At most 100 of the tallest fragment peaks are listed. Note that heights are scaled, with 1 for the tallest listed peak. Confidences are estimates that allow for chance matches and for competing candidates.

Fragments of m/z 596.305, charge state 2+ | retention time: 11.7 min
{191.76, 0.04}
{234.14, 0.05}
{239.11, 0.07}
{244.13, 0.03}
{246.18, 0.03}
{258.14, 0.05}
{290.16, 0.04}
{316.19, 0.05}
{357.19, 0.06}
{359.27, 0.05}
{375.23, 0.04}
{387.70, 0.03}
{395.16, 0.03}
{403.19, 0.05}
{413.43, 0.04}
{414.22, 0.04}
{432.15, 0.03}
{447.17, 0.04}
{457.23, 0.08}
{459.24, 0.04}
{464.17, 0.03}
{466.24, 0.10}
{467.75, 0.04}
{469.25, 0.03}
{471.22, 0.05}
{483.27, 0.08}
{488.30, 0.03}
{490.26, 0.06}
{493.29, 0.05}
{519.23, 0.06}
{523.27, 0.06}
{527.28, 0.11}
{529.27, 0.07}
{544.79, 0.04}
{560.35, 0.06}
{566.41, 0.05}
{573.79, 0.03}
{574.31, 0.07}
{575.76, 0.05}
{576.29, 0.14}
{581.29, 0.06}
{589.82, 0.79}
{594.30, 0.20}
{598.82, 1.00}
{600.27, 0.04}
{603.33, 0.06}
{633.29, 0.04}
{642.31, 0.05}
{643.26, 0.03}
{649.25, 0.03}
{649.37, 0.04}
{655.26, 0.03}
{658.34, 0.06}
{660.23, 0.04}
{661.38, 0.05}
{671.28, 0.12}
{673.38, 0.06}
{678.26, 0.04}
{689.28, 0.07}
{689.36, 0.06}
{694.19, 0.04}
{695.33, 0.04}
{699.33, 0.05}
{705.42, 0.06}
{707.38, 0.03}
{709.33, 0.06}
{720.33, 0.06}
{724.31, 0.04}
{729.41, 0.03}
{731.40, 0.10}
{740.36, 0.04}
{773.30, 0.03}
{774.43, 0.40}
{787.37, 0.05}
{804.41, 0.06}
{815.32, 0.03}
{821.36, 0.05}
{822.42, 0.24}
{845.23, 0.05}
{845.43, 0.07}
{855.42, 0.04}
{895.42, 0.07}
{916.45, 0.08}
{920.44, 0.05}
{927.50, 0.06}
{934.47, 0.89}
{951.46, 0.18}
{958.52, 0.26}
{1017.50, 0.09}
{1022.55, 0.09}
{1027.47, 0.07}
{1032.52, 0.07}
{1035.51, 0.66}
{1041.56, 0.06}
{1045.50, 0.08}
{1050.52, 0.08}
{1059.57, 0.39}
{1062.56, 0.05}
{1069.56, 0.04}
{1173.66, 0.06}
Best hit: [Carbamidomethyl]-VTC[Carbamidomethyl]TNAELVK, probability 80%
Peak labels:
246.18,y2
359.27,y3
488.30,y4
673.38,y6
774.43,y7
934.47,y8
1035.51,y9
258.14,b2
519.23,b4
1045.50,b9
916.45,y8-H2O
1017.50,y9-H2O
815.32,b7-H2O

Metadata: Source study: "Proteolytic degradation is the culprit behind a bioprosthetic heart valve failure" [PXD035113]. Species sampled: Homo sapiens. The proteins were cleaved with trypsin. Spectra were acquired on maXis.